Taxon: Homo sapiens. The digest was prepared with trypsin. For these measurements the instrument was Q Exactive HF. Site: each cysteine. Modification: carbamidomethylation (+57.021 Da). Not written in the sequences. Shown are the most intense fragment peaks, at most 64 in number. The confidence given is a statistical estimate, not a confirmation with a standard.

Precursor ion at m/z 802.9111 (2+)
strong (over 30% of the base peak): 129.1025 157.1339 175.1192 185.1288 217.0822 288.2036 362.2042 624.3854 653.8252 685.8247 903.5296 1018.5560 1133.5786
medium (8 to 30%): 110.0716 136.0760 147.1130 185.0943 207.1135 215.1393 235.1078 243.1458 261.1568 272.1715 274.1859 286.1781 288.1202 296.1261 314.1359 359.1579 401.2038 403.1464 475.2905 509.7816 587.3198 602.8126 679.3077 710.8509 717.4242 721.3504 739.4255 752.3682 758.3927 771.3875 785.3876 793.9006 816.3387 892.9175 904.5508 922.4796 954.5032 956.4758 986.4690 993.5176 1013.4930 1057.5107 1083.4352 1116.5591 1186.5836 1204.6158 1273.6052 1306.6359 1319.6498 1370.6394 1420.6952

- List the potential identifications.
  ALTDADN[Deamidated]SVNKLTNK (0.99)

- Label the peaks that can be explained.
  {"y1-H2O": 129.1025, "y1": 147.1130, "a2": 157.1339, "b2": 185.1288, "y2-H2O": 243.1458, "y2": 261.1568, "b3": 286.1781, "int. TDA": 288.1202, "y3": 362.2042, "b4": 401.2038, "int. TDAD": 403.1464, "y4": 475.2905, "y9++": 509.7816, "y11++": 602.8126, "y13++": 710.8509, "y6": 717.4242, "b14-NH3++": 721.3504, "y14-H2O++": 758.3927, "precursor-H2O++": 793.9006, "y8": 903.5296, "y9": 1018.5560, "y10-NH3": 1116.5591, "y10": 1133.5786, "y11": 1204.6158, "y12": 1319.6498, "y13": 1420.6952}